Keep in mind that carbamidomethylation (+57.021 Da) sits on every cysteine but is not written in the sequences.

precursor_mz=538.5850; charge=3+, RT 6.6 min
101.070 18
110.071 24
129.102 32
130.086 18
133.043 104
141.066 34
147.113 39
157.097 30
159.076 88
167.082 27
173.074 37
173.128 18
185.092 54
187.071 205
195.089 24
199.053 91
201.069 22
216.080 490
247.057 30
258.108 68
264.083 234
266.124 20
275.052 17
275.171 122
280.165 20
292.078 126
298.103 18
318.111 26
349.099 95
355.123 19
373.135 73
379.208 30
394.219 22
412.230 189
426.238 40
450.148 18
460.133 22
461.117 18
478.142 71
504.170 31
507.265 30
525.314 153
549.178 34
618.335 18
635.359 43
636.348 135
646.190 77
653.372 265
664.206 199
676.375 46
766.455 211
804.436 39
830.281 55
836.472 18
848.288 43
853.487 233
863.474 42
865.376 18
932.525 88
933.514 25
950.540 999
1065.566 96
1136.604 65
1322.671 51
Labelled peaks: 147.11 (y1 +K); 275.17 (y3 +GA); 412.23 (y4 +H); 525.31 (y5 +L); 653.37 (y6 +Q); 766.46 (y7 +I); 853.49 (y8 +S); 950.54 (y9 +P); 1065.57 (y10 +D); 1136.60 (y11 +A); 1322.67 (y13 +GE); 292.08 (b2 +CM); 349.10 (b3 +G); 478.14 (b4 +E); 549.18 (b5 +A); 664.21 (b6 +D); 848.29 (b8 +PS); 129.10 (y1-H2O); 130.09 (y1-NH3); 394.22 (y4-H2O); 636.35 (y6-NH3); 932.53 (y9-H2O); 933.51 (y9-NH3); 460.13 (b4-H2O); 646.19 (b6-H2O); 830.28 (b8-H2O); 133.04 (a1); 264.08 (a2); 450.15 (a4); 157.10 (int. PS-CO); 159.08 (int. GE-CO); 167.08 (int. PS-H2O); 185.09 (int. PS); 187.07 (int. GE); 195.09 (int. HG); 258.11 (int. GEA); 266.12 (int. HGA); 318.11 (int. MGE); 373.14 (int. GEAD); 379.21 (int. QLH); 676.38 (int. PSIQLH); 101.07 (Q immonium); 110.07 (H immonium)
Peptide: CMGEADPSIQLHGAK
Confidence in the match: 0.99
Mods: only the fixed ones
Formula: C66H108N20O23S2
Calculated mass: 1612.7338 Da
Share of listed intensity explained: 81%
Bonds covered: 12 of 14
Observed mass: 1612.733 Da

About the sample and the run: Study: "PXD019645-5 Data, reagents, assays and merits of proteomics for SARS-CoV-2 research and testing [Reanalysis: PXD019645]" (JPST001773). The protein sample was treated with trypsin for digestion. Measured on Orbitrap Fusion Lumos.